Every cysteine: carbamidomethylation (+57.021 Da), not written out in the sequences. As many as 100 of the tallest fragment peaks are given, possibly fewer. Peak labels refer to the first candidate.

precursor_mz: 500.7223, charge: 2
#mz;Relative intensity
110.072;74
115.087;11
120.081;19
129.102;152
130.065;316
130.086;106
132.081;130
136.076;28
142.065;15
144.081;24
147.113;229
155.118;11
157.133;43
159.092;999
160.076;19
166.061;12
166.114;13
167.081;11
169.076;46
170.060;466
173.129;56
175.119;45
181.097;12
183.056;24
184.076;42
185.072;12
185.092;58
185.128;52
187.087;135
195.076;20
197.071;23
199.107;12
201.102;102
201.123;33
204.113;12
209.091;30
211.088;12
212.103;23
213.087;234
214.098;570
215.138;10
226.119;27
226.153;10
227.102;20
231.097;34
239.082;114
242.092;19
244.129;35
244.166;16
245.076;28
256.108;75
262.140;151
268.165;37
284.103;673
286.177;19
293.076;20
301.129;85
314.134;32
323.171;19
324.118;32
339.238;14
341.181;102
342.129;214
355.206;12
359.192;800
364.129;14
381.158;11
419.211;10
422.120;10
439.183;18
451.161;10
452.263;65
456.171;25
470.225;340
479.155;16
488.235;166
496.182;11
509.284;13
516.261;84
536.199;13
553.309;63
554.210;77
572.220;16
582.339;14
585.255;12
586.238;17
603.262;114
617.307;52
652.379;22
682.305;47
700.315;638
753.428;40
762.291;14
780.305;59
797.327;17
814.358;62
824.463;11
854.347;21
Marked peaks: 159.09: Imm-W; 359.19: y3; 284.10: b2-NH3; 700.32: y6; 470.23: y4-H2O; 213.09: internal-PD; 147.11: y1; 342.13: internal-PDE; 488.24: y4; 129.10: y1-H2O; 262.14: y2; 603.26: y5; 130.09: y1-NH3; 341.18: y3-H2O; 301.13: b2; 554.21: internal-PDEPD; 814.36: y7; 185.09: internal-PD-CO; 682.31: y6-H2O; 244.13: y2-H2O; 324.12: internal-PDE-H2O; 209.09: internal-EP-H2O; 245.08: internal-DE; 456.17: internal-NPDE; 212.10: internal-NP; 227.10: internal-EP; 439.18: internal-PDEP; 586.24: y5-NH3; 797.33: y7-NH3; 199.11: internal-EP-CO; 585.26: y5-H2O; 381.16: b3-NH3; 496.18: b4-NH3
ID: WNPDEPDK
Confidence: 99%
Molecular formula: C44H61N11O16
Mass error: +0.3 ppm
Neutral mass: 999.430 Da
Order not fixed by the main ion series: none

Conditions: Species in the dataset: Spodoptera frugiperda and Trichoplusia ni. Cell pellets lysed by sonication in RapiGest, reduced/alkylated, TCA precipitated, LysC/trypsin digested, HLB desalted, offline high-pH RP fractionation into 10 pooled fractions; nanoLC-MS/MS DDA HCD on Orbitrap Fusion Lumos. Proteolysis was carried out with trypsin. Processing: isotope clusters collapsed and converted to charge 1; other peaks left as measured.